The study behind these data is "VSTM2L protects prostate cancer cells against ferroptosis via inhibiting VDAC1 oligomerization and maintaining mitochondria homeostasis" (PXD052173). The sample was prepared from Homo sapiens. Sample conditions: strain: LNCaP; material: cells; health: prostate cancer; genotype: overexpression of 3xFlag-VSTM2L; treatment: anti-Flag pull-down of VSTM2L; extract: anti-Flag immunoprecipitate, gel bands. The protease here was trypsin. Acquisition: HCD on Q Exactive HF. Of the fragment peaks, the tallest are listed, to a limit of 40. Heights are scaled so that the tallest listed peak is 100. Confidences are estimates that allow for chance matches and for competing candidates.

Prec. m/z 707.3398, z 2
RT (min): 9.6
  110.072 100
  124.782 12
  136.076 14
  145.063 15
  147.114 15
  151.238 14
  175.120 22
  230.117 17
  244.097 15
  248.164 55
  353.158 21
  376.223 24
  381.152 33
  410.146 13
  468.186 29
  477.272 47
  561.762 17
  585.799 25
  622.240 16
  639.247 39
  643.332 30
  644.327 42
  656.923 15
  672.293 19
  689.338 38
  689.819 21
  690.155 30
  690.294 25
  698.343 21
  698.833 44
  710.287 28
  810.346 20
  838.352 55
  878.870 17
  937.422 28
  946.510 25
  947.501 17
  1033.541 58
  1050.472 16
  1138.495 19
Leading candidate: (+27.99)-SQHSGNAQVTQTK, probability 0.75; or S(+27.99)QHSGNAQVTQTK, probability 0.15
These differ only in where the modification sits.
Protein's organism: Homo sapiens
Peaks accounted for, taking the likeliest candidate: Imm-H (110.072), y10 (1033.541), y2 (248.164), b8 (838.352), y4 (477.272), p-NH3²⁺ (698.833), b6 (639.247), b3 (381.152), b4 (468.186), b9 (937.422), b7 (710.287), y9 (946.510), y11²⁺ (585.799), y3 (376.223), p-H2O²⁺ (698.343), a3 (353.158), TQ internal (230.117), b6-NH3 (622.240), SG internal (145.063), b2 (244.097), y1 (147.114)